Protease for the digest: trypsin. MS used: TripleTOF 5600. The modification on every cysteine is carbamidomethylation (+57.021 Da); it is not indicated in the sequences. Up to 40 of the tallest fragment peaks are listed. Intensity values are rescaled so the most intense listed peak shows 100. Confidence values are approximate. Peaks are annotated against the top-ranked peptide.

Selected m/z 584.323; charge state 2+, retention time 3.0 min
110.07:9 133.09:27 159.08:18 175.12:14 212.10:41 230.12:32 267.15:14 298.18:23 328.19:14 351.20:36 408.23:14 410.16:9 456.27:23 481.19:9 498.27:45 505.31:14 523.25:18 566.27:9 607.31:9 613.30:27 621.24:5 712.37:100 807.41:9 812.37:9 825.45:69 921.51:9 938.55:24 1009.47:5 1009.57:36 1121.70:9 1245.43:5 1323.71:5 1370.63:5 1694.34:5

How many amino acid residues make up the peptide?
A total of 11 residues.

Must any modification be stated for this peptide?
No, none to report.

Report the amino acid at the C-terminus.
Lysine, written K.

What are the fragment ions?
351.20 -> y3+ +FGK | 498.27 -> y4+ +F | 613.30 -> y5+ +D | 712.37 -> y6+ +V | 825.45 -> y7+ +L | 938.55 -> y8+ +L | 1009.57 -> y9+ +A | 159.08 -> b2+ +AS | 921.51 -> y8-NH3+ | 212.10 -> b3-H2O+

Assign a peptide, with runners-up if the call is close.
  ASALLVDFFGK (firm, 99%)